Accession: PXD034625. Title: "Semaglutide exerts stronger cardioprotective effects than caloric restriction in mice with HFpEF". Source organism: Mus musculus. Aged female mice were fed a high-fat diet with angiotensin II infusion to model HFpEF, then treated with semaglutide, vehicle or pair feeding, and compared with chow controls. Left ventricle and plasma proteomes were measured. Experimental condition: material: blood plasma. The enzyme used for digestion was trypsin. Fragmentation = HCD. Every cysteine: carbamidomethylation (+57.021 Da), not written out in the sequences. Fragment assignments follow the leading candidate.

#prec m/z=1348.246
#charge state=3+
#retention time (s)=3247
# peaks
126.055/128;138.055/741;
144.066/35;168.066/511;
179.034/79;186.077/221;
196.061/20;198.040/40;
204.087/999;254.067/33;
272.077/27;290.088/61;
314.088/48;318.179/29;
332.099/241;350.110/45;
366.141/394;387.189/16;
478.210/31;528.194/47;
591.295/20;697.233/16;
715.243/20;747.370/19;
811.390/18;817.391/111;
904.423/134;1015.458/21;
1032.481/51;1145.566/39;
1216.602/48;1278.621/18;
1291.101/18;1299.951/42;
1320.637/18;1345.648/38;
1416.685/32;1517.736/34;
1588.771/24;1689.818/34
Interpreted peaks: none
Leading candidate: no peptide assigned